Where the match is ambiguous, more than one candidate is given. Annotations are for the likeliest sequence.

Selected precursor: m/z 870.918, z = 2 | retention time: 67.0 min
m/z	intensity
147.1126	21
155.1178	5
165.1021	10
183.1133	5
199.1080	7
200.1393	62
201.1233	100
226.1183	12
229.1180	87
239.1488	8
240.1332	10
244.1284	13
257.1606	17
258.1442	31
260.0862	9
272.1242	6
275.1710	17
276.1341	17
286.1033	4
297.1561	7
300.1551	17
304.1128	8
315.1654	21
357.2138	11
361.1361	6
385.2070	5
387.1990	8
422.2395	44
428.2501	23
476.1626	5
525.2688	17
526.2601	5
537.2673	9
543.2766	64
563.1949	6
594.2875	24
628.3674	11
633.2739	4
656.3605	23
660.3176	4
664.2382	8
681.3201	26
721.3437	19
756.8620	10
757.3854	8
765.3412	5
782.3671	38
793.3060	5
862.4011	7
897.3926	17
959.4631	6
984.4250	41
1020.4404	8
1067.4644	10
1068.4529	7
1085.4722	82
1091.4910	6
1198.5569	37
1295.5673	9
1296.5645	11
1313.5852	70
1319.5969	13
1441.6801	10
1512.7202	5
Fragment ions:
- 147.1126: y1+
- 200.1393: AK internal
- 201.1233: a2+
- 229.1180: b2+
- 244.1284: KD internal
- 257.1606: y2-H2O+
- 258.1442: y2-NH3+
- 260.0862: SGD internal
- 275.1710: y2+
- 276.1341: FQ internal
- 286.1033: TSD-H2O internal
- 300.1551: b3+
- 304.1128: TSD internal
- 315.1654: AKD internal
- 357.2138: KDI internal
- 361.1361: DTSG internal
- 422.2395: y3+
- 428.2501: b4+
- 525.2688: b5-H2O+
- 537.2673: y4+
- 543.2766: b5+
- 594.2875: y5+
- 628.3674: a6+
- 656.3605: b6+
- 681.3201: y6+
- 721.3437: y13++
- 756.8620: y14++
- 765.3412: y7-NH3+
- 782.3671: y7+
- 862.4011: p-NH3++
- 897.3926: y8+
- 959.4631: b9+
- 984.4250: y9+
- 1067.4644: y10-H2O+
- 1068.4529: y10-NH3+
- 1085.4722: y10+
- 1198.5569: y11+
- 1295.5673: y12-H2O+
- 1296.5645: y12-NH3+
- 1313.5852: y12+
- 1319.5969: b13+
- 1441.6801: y13+
- 1512.7202: y14+
Putative peptide: DLAKDITSDTSGDFQK (99%)
Mods: none | Monoisotopic mass: 1739.8214 Da | Bonds covered: 14 of 15

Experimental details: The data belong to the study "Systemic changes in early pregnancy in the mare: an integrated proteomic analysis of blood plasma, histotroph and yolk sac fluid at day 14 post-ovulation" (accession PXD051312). organism=Equus caballus. The digest was prepared with trypsin. The spectra were recorded with HCD fragmentation.